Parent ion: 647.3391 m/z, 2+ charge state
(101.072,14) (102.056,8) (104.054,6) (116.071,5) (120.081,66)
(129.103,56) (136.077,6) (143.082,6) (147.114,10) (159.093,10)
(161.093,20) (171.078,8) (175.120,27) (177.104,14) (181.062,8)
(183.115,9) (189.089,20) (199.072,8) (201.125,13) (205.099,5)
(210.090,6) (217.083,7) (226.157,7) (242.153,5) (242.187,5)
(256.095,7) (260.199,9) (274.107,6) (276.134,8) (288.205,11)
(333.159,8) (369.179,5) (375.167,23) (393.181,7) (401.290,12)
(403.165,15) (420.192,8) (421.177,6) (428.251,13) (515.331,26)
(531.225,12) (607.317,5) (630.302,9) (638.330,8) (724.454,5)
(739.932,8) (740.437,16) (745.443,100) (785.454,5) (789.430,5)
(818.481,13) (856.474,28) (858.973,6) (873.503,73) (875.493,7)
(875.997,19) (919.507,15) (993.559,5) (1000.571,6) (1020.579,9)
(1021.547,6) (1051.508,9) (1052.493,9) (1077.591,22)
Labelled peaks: [(175.120, "y1 +R"), (288.205, "y2 +L"), (401.290, "y3 +L"), (515.331, "y4 +N"), (745.443, "y6 +VM"), (873.503, "y7 +Q"), (1020.579, "y8 +F"), (1077.591, "y9 +G"), (217.083, "b2 +ES"), (274.107, "b3 +G"), (421.177, "b4 +F"), (856.474, "y7-17"), (199.072, "b2-18"), (256.095, "b3-18"), (403.165, "b4-18"), (531.225, "b5-18"), (102.056, "a1"), (189.089, "a2"), (393.181, "a4"), (638.330, "prec-18^2+"), (177.104, "int(GF-28)"), (205.099, "int(GF)"), (276.134, "int(FQ)"), (333.159, "int(GFQ)"), (420.192, "int(SGFQ)"), (101.072, "immonium Q"), (104.054, "immonium M"), (120.081, "immonium F")]
Sequence: ESGFQVMNLLR - 99%
Calculated mass: 1292.6547 Da
Intensity explained: 59%
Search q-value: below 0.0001
Stretches of unproven order: E1-S2, V6-M7

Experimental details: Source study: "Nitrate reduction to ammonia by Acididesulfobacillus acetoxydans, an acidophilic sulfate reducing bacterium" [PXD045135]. Sample species: Acididesulfobacillus acetoxydans. The sample: strain: DSM 29876; material: cells; medium: anoxic basal medium with glycerol and yeast extract; time: mid-exponential phase; treatment: sulfate as electron acceptor (20 mM sulfate). Proteins were proteolysed with trypsin. The fragmentation method was HCD, and the measurements were made on Orbitrap Exploris 480.